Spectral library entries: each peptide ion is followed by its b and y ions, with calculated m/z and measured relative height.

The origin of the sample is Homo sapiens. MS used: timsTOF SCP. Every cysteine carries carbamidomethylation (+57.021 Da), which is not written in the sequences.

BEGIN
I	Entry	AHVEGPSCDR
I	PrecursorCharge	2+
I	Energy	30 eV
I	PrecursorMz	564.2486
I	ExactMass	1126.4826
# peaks
209.103, 813 "b2"; 308.172, 668 "b3"; 437.214, 1000 "b4"; 494.236, 476 "b5"; 634.261, 374 "y5"; 691.283, 500 "y6"; 820.325, 404 "y7"; 919.394, 319 "y8"
END

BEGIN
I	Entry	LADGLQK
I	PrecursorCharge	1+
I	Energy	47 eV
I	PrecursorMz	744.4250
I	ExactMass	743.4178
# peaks
275.171, 589 "y2"; 300.155, 1000 "b3"; 357.177, 643 "b4"; 388.255, 625 "y3"; 445.277, 812 "y4"; 470.261, 411 "b5"; 560.304, 866 "y5"; 598.320, 634 "b6"; 631.341, 420 "y6"
END

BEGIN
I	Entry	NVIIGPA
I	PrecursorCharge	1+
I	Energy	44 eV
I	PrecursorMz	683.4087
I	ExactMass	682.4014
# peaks
214.119, 188 "b2"; 244.129, 417 "y3"; 327.203, 1000 "b3"; 357.213, 521 "y4"; 440.287, 109 "b4"; 470.297, 385 "y5"; 497.308, 266 "b5"
END

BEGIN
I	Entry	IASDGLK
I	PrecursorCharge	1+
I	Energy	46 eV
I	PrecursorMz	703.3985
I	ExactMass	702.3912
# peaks
272.160, 565 "b3"; 317.218, 913 "y3"; 432.245, 529 "y4"; 444.209, 507 "b5"; 519.277, 1000 "y5"; 557.293, 580 "b6"; 590.314, 572 "y6"
END

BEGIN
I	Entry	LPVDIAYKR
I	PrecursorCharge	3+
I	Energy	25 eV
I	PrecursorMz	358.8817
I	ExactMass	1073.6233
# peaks
432.751, 1000 "y7++"; 466.277, 754 "y3"; 537.314, 982 "y4"; 538.324, 618 "b5"; 650.398, 727 "y5"; 765.425, 900 "y6"; 864.494, 318 "y7"
END

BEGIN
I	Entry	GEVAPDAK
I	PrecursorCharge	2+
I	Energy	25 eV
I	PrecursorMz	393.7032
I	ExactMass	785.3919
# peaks
218.150, 406 "y2"; 286.140, 400 "b3"; 333.177, 676 "y3"; 430.230, 835 "y4"; 454.230, 429 "b5"; 501.267, 1000 "y5"; 600.335, 500 "y6"
END

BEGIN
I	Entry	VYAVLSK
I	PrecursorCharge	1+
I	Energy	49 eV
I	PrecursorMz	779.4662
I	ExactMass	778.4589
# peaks
263.139, 446 "b2"; 334.176, 1000 "b3"; 347.229, 577 "y3"; 433.245, 468 "b4"; 446.297, 396 "y4"; 517.334, 304 "y5"; 546.329, 277 "b5"
END

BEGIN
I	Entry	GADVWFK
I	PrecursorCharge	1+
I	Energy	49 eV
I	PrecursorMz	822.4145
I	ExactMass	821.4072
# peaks
244.093, 450 "b3"; 294.181, 73 "y2"; 343.161, 1000 "b4"; 480.261, 993 "y3"; 529.241, 371 "b5"; 579.329, 556 "y4"; 676.309, 914 "b6"; 694.356, 417 "y5"
END